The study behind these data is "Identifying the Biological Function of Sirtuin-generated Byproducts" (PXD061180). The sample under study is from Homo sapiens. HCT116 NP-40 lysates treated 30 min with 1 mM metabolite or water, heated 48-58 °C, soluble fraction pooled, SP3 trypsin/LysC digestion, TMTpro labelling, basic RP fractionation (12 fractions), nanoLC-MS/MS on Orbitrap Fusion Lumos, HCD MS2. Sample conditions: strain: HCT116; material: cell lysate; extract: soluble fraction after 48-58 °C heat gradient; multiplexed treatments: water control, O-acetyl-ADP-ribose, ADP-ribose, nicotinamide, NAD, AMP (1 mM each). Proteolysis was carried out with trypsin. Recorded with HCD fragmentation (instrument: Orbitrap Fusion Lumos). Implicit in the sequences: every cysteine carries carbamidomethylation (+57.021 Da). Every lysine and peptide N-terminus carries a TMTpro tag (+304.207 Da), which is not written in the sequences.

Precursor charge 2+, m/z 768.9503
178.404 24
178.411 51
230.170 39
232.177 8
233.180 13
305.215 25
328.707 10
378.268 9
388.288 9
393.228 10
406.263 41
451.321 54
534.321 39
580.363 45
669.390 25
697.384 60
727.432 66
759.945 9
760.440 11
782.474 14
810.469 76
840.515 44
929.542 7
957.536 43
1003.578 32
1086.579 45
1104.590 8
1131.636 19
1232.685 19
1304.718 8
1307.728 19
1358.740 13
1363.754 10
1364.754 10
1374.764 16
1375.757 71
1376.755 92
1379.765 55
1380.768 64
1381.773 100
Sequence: TQYLFEK
Assignment confidence: secure
Error: +1.0 ppm
Share of listed intensity explained: 51%
Bonds covered: 6 of 6
Protein match: Heparan-sulfate 6-O-sulfotransferase 2 (HS6ST2, Q96MM7)
Organism: Homo sapiens
Explained peaks: y1 at 451.321; y2 at 580.363; y3 at 727.432; y4 at 840.515; y5 at 1003.578; y6 at 1131.636; b1 at 406.263; b2 at 534.321; b3 at 697.384; b4 at 810.469; b5 at 957.536; b6 at 1086.579; a1 at 378.268; a3 at 669.390; a4 at 782.474; a5 at 929.542; precursor-H2O^2+ at 759.945; precursor-NH3^2+ at 760.440; intact tag at 305.215